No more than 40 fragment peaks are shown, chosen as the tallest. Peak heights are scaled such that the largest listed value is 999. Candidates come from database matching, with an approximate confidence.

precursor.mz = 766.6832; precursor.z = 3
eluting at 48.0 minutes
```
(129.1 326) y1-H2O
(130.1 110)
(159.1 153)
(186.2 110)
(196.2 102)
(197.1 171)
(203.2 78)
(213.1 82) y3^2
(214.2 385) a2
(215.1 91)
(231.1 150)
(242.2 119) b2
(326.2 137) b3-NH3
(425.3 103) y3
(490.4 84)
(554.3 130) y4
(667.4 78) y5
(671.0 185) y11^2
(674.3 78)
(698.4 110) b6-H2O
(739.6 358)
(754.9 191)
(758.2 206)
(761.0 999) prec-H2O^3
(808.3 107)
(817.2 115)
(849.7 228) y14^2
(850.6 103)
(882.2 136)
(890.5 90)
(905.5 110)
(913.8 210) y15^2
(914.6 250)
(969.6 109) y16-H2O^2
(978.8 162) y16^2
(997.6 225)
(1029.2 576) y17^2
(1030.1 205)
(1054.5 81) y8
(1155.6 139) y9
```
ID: QITEEDLEGKTEEEIEM[Oxidation]MK 55%; alternatively QITEEDLEGKTEEEIEMM[Oxidation]K 45%

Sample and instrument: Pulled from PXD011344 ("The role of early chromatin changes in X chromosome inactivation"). The specimen is from Mus musculus. The sample: strain: TX1072 female embryonic stem cell line or derived clone; material: embryonic stem cell nuclear extract; extract: anti-FLAG immunoprecipitation, on-bead digest. Protease for the digest: trypsin. Acquired on Orbitrap Fusion with HCD. Fragment m/z values are accurate only to about 0.5.